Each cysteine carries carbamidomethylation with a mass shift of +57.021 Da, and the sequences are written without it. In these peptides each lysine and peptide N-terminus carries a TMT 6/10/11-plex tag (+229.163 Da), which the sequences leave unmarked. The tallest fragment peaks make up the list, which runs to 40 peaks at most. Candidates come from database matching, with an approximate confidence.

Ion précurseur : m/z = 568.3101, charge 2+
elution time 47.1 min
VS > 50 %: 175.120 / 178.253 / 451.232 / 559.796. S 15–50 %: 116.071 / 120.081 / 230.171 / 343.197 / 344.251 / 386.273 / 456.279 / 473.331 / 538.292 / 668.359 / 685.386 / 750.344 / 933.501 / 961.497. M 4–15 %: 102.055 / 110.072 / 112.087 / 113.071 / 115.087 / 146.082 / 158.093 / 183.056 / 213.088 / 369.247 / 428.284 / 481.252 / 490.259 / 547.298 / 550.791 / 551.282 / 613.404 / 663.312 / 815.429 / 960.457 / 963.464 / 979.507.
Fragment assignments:
112.087 → Imm-R-NH3
120.081 → Imm-F
158.093 → y1-NH3
175.120 → y1
213.088 → internal PD
230.171 → whole tag
343.197 → b4^2
386.273 → b1
451.232 → y3
456.279 → b2-NH3
481.252 → b6^2
559.796 → prec-NH3^2
663.312 → y5
668.359 → b4-NH3
685.386 → b4
750.344 → y6
815.429 → b5-NH3
933.501 → a6
961.497 → b6
Match: RSPDFQ[Deamidated]R
ID confidence: 95%
Modifications: deamidation on Q6
Elemental formula: C46[13C]4H79N14[15N]O15
Monoisotopic mass: 1134.5985 Da
Intensity explained: 67%

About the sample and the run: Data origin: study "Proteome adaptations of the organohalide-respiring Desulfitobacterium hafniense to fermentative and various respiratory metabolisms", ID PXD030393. Species of origin: Desulfitobacterium hafniense DCB-2. Conditions of this sample: strain: DCB-2; material: cells; extract: OFF-Gel peptide fraction; fraction: 07. The digest was prepared with trypsin. Instrument used: Orbitrap Fusion Lumos. Fragmentation used: HCD.